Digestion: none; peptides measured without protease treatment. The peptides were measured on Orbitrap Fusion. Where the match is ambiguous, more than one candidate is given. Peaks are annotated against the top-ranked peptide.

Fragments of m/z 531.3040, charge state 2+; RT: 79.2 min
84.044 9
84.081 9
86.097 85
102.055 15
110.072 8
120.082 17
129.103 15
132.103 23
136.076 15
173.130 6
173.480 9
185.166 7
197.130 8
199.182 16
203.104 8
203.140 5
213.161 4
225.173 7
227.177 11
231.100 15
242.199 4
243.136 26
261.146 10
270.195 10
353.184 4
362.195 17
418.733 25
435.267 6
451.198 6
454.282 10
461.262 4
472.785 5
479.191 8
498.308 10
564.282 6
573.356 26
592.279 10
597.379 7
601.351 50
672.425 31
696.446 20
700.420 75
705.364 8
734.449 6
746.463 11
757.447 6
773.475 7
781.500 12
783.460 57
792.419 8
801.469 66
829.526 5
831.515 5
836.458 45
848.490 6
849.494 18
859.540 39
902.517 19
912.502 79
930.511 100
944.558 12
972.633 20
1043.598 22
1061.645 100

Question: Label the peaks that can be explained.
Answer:
| m/z | ion |
|---|---|
| 84.044 | imm. E-H2O |
| 86.097 | imm. L/I |
| 102.055 | imm. E |
| 120.082 | imm. F |
| 132.103 | y1 |
| 203.104 | int. TE-CO |
| 231.100 | int. TE |
| 242.199 | a2 |
| 243.136 | y2-H2O |
| 261.146 | y2 |
| 270.195 | b2 |
| 362.195 | y3 |
| 454.282 | b4 |
| 461.262 | y4 |
| 573.356 | a5 |
| 601.351 | b5 |
| 672.425 | a6 |
| 700.420 | b6 |
| 773.475 | a7 |
| 783.460 | b7-H2O |
| 792.419 | y7 |
| 801.469 | b7 |
| 902.517 | a8 |
| 912.502 | b8-H2O |
| 930.511 | b8 |

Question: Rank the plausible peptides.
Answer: RIPSFVTEL [99%]

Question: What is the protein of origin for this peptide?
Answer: Golgi-specific brefeldin A-resistance guanine nucleotide exchange factor 1 (GBF1, Q92538), residues 531 to 539.

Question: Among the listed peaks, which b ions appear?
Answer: b2, b4, b5, b6, b7 and b8.

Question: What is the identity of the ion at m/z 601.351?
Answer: Assignment for m/z 601.351: b5, i.e. the first 5 residues (RIPSF), charge 1+.